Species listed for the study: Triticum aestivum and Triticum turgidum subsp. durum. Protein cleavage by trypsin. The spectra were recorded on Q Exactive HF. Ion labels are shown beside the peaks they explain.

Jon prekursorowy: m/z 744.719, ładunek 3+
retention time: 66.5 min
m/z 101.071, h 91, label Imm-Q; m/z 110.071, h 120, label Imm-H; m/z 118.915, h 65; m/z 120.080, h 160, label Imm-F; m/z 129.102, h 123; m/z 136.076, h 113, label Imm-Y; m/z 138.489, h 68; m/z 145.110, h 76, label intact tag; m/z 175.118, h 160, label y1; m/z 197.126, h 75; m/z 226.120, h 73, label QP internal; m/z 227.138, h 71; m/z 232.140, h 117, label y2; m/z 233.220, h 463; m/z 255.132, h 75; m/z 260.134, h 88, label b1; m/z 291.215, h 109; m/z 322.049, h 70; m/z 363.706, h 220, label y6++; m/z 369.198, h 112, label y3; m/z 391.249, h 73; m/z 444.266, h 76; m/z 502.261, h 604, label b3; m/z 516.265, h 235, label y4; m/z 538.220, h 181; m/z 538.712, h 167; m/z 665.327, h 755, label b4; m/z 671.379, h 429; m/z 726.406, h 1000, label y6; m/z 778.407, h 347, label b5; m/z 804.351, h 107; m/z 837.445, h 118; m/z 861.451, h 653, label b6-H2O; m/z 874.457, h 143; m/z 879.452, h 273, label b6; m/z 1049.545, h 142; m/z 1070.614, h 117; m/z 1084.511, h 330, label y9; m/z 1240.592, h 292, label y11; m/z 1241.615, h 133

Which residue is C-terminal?
It is arginine (R).

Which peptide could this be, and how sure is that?
[+144.1021]-N[+0.9840]IEYLTLGVDDQPLFHGR [near certain]

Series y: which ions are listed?
y1, y2, y3, y4, y6, y9 and y11.

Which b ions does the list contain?
b1, b3, b4, b5 and b6.